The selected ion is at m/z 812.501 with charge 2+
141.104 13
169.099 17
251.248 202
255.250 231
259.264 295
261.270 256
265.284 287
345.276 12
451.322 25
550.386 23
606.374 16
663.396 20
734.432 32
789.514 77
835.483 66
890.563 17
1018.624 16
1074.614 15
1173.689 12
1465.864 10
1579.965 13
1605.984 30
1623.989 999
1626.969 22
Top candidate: (tmtpro)-TSLGATPAAVK(tmtpro), probability 90%
Modified residues: a TMTpro tag on the N-terminus and a TMTpro tag on K11
Formula: C60[13C]14H128N14[15N]4O21
Measured neutral mass: 1622.987 Da
Marked peaks: y1 (451.322); y2 (550.386); b3 (606.374); b4 (663.396); b5 (734.432); y5 (789.514); b6 (835.483); y6 (890.563); y8 (1018.624); b9 (1074.614); b10 (1173.689); precursor (1623.989)

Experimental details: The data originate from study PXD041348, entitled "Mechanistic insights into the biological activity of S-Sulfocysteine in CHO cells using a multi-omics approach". The biological source of the sample is Cricetulus griseus. Sample details: run type: fraction series; strain: CHO-K1 GS; material: cells; extract: tryptic peptides, high pH reversed-phase fraction; fraction: fraction 3. Peptides were produced with trypsin as the protease. MS used: timsTOF Pro.